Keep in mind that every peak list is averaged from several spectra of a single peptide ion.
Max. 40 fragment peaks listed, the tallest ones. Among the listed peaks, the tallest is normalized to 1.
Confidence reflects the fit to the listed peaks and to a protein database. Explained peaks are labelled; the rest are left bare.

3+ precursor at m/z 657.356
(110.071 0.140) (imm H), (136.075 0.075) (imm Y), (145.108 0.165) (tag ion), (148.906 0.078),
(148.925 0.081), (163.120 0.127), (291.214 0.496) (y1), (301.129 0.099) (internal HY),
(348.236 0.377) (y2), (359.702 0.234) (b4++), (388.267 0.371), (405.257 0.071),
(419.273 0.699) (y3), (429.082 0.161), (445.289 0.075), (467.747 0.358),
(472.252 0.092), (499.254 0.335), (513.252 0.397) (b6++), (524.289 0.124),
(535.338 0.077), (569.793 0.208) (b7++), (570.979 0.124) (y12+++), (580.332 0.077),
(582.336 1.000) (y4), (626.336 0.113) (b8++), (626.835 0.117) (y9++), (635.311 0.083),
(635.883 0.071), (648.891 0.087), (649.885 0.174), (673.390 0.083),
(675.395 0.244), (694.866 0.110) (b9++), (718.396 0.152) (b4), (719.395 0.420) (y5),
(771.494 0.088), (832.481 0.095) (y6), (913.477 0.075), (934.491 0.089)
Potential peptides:
1. (+144.10)-DK(+144.10)ADFC(+57.02)IIHYAGK(+144.10) 99%
Modified residues: an iTRAQ 4-plex tag on the N-terminus, an iTRAQ 4-plex tag on K2, carbamidomethylation on C6 and an iTRAQ 4-plex tag on K13 | Elemental formula: C81[13C]9H140N21[15N]3O23S | Theoretical neutral mass: 1969.0457 Da | Bond coverage: 9 of 12 | Order not shown by the fragments: K2-D4, F5-C6

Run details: Material from Plasmodium falciparum was analysed. These are HCD spectra.